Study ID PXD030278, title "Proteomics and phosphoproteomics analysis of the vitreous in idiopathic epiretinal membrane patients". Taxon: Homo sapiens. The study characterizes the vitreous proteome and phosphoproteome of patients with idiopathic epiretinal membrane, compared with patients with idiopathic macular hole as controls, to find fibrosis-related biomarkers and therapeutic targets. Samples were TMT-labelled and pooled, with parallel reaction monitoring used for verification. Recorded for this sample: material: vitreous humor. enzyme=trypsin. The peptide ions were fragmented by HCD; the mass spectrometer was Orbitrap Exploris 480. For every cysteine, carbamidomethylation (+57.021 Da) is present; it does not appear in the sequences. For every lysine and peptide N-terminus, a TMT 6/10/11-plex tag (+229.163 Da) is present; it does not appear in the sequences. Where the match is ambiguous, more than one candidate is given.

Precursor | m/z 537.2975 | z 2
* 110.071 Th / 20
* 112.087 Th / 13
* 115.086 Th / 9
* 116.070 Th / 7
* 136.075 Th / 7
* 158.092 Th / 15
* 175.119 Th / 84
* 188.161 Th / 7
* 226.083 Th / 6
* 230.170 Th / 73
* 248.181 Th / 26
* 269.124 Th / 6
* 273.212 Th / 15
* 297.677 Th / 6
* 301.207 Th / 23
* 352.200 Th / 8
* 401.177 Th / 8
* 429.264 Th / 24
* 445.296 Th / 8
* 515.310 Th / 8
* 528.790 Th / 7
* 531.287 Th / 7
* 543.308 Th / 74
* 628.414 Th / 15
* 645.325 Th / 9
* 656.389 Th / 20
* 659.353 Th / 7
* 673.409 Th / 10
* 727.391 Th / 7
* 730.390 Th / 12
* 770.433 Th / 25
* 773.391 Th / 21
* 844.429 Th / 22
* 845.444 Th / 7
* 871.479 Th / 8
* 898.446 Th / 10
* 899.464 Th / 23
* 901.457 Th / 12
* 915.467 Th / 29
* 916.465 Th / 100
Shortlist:
* AQNLNER, 99%
Chemical formula: C41[13C]4H77N14[15N]O15
Calculated mass: 1072.5828 Da
Cleavages seen: 6 of 6
Taxon: Homo sapiens
Neutral mass: 1072.580 Da
Peak labels: 175.12 y1 | 543.31 b3 | 230.17 tag ion | 770.43 b5 | 429.26 b2 | 301.21 b1 | 899.46 b6 | 773.39 y6 | 656.39 b4 | 158.09 y1-NH3 | 273.21 a1 | 112.09 R-NH3 immonium | 645.33 y5 | 515.31 a3 | 401.18 y3-NH3 | 871.48 a6 | 531.29 y4 | 528.79 p-NH3²⁺